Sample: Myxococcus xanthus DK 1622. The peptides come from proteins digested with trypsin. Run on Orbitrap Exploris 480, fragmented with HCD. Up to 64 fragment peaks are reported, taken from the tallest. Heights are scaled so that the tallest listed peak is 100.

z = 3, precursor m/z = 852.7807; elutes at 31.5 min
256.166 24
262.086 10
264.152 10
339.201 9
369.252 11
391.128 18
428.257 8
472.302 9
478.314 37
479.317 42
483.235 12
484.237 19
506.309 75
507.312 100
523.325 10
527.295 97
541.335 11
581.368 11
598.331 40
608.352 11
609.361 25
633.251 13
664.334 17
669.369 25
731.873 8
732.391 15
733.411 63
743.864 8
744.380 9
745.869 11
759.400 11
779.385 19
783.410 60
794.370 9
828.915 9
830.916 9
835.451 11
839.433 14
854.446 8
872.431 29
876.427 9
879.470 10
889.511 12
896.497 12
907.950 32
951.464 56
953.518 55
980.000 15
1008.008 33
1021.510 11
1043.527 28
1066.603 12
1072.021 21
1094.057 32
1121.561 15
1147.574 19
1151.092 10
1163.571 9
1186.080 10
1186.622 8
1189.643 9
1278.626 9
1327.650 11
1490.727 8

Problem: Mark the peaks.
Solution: 527.295 y_5+; 264.152 y_5++; 598.331 y_6+ +A; 669.369 y_7+ +A; 783.410 y_8+ +N; 896.497 y_9+ +I; 953.518 y_10+ +G; 1066.603 y_11+ +L; 262.086 b_2+ +C[+57.0215]T; 391.128 b_3+ +E; 633.251 b_5+ +LE; 1327.650 b_11+; 664.334 b_11++; 1490.727 b_12+ +Y; 745.869 b_12++; 830.916 b_14++ +LG; 980.000 b_17++ +INA; 879.470 y_9-NH3+; 1189.643 y_22-H2O++; 339.201 internal-PLQ

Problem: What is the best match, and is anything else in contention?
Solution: {"C[+57.0215]TELEVKPLQEYLGINAAPPGTR": 0.90}

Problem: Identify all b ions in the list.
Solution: b2, b3, b5, b11, b12, b14 and b17.

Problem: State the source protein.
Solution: Carbamoyl phosphate synthase large chain (carB, Q1D6Y8), residues 1060 to 1082.

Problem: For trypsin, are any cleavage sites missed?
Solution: No missed cleavages.